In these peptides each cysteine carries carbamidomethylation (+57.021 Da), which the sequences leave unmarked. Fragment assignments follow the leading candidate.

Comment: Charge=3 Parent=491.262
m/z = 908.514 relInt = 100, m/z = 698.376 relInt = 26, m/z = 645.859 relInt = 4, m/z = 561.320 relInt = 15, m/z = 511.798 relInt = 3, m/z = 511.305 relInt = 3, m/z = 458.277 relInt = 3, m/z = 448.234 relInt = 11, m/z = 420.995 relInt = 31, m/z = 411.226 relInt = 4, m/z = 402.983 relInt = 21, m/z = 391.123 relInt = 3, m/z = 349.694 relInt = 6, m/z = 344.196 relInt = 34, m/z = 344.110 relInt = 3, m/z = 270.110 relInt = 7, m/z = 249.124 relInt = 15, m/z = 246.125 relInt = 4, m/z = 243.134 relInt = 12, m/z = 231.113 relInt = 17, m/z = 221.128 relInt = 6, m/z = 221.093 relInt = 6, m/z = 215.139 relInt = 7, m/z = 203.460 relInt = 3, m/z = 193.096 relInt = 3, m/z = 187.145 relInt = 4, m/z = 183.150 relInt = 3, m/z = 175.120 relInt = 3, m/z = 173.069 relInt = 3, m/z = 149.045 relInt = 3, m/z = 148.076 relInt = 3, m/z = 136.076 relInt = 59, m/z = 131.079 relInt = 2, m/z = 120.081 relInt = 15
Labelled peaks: 136.076 -> imm. Y; 175.120 -> y1; 193.096 -> a2; 215.139 -> internal EI-CO; 221.093 -> b2; 243.134 -> internal EI; 349.694 -> y5²⁺; 448.234 -> y3; 511.305 -> y8²⁺; 561.320 -> y4; 645.859 -> y11-H2O²⁺; 698.376 -> y5; 908.514 -> y7
Proposed peptide: YGTEIPIHILCR
Match confidence: secure
Calculated monoisotopic mass: 1470.7653 Da
Precursor neutral mass: 1470.764 Da
Residues whose order the peaks leave open: Y1-G2, T3-E4, P6-I7, L10-C11

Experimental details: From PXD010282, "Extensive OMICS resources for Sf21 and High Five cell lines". The study covers Spodoptera frugiperda and Trichoplusia ni. Experimental condition: strain: High Five; material: cells; extract: tryptic peptides, high pH reversed-phase prefractionated; method: MaxQuant Andromeda peak list, HCD FTMS. Proteolytic enzyme: trypsin. Fragment peaks have been charge-reduced to 1+ wherever their charge could be determined.